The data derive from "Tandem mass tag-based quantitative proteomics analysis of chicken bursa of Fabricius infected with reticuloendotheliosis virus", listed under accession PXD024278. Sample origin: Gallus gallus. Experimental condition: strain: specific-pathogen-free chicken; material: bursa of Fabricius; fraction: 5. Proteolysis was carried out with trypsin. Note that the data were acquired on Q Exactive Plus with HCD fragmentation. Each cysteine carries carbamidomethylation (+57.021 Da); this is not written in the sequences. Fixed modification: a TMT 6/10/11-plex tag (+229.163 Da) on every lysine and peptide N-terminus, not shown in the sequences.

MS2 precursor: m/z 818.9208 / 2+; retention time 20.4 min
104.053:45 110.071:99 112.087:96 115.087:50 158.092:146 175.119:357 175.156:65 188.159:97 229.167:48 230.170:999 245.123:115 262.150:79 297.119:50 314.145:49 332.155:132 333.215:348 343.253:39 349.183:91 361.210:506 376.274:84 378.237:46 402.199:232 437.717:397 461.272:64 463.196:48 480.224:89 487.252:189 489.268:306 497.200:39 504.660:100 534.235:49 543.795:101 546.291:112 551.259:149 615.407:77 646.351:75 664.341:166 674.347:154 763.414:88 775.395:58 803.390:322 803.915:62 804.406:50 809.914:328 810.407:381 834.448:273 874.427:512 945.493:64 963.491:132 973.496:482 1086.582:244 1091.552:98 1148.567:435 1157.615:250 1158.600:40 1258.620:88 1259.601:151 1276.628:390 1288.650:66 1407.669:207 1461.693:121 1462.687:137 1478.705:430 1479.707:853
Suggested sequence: MQGQEAVLAMSSR, 0.99
Formula: C64[13C]4H118N19[15N]O22S2 | Explained intensity: 70% | Order not fixed by the main ion series: none
Labelled peaks:
175.119  y1
262.150  y2
349.183  y3
480.224  y4
551.259  y5
664.341  y6
763.414  y7
834.448  y8
963.491  y9
1091.552  y10
1148.567  y11
1276.628  y12
361.210  b1
489.268  b2
546.291  b3
674.347  b4
803.390  b5
874.427  b6
973.496  b7
1086.582  b8
1157.615  b9
1288.650  b10
158.092  y1-NH3
245.123  y2-NH3
332.155  y3-NH3
463.196  y4-NH3
534.235  y5-NH3
1258.620  y12-H2O
1259.601  y12-NH3
333.215  a1
461.272  a2
646.351  a4
775.395  a5
809.914  precursor-H2O 2+
810.407  precursor-NH3 2+
314.145  internal QGQ
104.053  imm M
112.087  imm R-NH3
230.170  cleaved tag